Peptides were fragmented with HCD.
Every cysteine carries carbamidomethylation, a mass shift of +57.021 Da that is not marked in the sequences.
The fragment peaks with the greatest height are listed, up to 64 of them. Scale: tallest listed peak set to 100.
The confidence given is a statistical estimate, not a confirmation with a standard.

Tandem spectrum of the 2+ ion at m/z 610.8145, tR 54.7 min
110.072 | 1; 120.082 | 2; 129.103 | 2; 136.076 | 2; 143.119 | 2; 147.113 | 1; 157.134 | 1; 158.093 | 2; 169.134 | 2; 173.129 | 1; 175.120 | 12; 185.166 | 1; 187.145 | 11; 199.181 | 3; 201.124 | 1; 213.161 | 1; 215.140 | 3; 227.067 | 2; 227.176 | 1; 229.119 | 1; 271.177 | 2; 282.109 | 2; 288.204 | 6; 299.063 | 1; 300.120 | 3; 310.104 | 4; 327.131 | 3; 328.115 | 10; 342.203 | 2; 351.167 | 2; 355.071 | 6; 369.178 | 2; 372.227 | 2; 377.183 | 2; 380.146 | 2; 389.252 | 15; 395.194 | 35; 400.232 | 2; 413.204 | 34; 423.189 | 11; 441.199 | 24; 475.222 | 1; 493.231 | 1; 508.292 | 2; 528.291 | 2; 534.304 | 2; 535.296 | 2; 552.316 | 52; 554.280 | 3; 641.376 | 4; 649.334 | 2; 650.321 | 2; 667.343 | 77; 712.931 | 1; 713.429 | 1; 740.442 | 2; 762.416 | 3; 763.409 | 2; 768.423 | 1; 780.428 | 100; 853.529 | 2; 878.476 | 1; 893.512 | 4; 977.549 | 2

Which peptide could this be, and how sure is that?
[-17.0265]-QDTILDYTLR
Estimated confidence: 99%

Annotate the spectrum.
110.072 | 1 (?); 120.082 | 2 (?); 129.103 | 2 (?); 136.076 | 2 (immonium Y); 143.119 | 2 (?); 147.113 | 1 (?); 157.134 | 1 (?); 158.093 | 2 (y1-NH3); 169.134 | 2 (?); 173.129 | 1 (?); 175.120 | 12 (y1); 185.166 | 1 (?); 187.145 | 11 (int TI-CO); 199.181 | 3 (int IL-CO); 201.124 | 1 (int LD-CO); 213.161 | 1 (?); 215.140 | 3 (int TI); 227.067 | 2 (b2); 227.176 | 1 (int IL); 229.119 | 1 (int LD); 271.177 | 2 (y2-NH3); 282.109 | 2 (?); 288.204 | 6 (y2); 299.063 | 1 (?); 300.120 | 3 (a3); 310.104 | 4 (b3-H2O); 327.131 | 3 (?); 328.115 | 10 (b3); 342.203 | 2 (int ILD); 351.167 | 2 (?); 355.071 | 6 (?); 369.178 | 2 (?); 372.227 | 2 (y3-NH3); 377.183 | 2 (?); 380.146 | 2 (int DYT); 389.252 | 15 (y3); 395.194 | 35 (?); 400.232 | 2 (?); 413.204 | 34 (a4); 423.189 | 11 (b4-H2O); 441.199 | 24 (b4); 475.222 | 1 (?); 493.231 | 1 (int LDYT); 508.292 | 2 (?); 528.291 | 2 (?); 534.304 | 2 (y4-H2O); 535.296 | 2 (?); 552.316 | 52 (y4); 554.280 | 3 (b5); 641.376 | 4 (?); 649.334 | 2 (y5-H2O); 650.321 | 2 (y5-NH3); 667.343 | 77 (y5); 712.931 | 1 (?); 713.429 | 1 (?); 740.442 | 2 (?); 762.416 | 3 (y6-H2O); 763.409 | 2 (?); 768.423 | 1 (?); 780.428 | 100 (y6); 853.529 | 2 (?); 878.476 | 1 (?); 893.512 | 4 (y7); 977.549 | 2 (?)

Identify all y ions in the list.
y1, y2, y3, y4, y5, y6 and y7.

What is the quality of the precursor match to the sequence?
Calculation gives m/z 610.8115, hence an error of +4.9 ppm.